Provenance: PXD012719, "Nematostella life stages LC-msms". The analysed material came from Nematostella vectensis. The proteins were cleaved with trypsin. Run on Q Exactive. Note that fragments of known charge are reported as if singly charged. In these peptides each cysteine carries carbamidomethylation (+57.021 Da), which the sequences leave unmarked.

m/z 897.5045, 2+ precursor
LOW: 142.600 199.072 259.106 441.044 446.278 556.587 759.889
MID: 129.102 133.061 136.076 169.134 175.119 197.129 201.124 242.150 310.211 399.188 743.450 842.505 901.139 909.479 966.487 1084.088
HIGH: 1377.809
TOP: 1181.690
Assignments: 169.134 int(PV-CO) | 175.119 y1 | 197.129 int(PV) | 201.124 b2 | 310.211 int(VPL) | 399.188 b4-H2O | 743.450 y6 | 842.505 y7 | 1181.690 y10 | 1377.809 y12
Peptide: ISSEPVPLEVIENIVR
How sure: 0.90
Elemental formula: C80H136N20O26 | Monoisotopic mass: 1792.9935 Da | Mass error: +0.5 ppm | Share of listed intensity explained: 69% | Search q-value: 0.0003 | Measured neutral mass: 1792.994 Da